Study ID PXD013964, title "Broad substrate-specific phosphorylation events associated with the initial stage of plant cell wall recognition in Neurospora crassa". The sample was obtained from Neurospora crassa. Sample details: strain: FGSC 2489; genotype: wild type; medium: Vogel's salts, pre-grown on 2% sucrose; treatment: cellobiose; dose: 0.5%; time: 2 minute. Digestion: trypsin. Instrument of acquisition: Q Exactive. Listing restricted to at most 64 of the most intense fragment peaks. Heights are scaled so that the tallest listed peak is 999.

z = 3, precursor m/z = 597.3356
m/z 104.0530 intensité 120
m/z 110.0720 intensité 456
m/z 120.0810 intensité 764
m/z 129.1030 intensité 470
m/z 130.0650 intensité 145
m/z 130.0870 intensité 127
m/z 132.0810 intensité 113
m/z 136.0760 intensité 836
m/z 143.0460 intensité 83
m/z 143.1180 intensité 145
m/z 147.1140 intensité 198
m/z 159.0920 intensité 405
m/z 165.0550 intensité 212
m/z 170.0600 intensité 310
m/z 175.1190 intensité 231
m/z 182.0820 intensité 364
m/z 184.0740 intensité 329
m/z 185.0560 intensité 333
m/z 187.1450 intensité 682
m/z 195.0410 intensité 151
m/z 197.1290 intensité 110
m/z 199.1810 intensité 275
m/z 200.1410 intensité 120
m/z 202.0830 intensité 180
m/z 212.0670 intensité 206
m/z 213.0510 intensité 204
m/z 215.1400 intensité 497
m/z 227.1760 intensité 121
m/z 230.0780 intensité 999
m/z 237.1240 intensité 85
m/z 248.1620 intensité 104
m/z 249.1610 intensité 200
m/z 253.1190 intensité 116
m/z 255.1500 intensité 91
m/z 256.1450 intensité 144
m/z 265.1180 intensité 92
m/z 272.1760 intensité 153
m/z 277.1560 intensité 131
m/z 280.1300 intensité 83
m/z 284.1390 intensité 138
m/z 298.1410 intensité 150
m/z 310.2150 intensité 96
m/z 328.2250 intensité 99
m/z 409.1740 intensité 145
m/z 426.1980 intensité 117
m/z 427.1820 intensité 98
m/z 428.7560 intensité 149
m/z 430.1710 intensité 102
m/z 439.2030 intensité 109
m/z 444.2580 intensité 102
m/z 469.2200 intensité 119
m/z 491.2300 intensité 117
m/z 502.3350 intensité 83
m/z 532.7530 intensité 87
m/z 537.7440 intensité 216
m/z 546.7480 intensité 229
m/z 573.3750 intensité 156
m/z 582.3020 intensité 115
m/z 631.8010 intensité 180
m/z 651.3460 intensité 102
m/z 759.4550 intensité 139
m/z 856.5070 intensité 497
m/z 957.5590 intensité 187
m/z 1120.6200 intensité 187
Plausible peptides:
  DNITIIYTPWANLKK (secure)
PTMs: none; Formula: C84H132N20O23; Calculated monoisotopic mass: 1788.9774 Da; Share of listed intensity explained: 40%; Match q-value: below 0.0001; Protein: Coiled-coil domain-containing protein 25 (NCU06750, Q7SCC7); Position in protein: 77-91; Species: Neurospora crassa; Neutral mass: 1788.985 Da
Peaks accounted for:
- b2, 230.0780
- imm. Y, 136.0760
- y7, 856.5070
- y1-H2O, 129.1030
- imm. W, 159.0920
- b2-H2O, 212.0670
- b2-NH3, 213.0510
- y1, 147.1140
- y8, 957.5590
- y9, 1120.6200
- a2, 202.0830
- y5, 573.3750
- y7++, 428.7560
- y6, 759.4550
- y1-NH3, 130.0870
- internal-PWAN, 469.2200
- b4-H2O, 426.1980
- internal-PWANL, 582.3020
- internal-ITI, 328.2250
- b4-NH3, 427.1820
- internal-ITI-H2O, 310.2150
- y4, 502.3350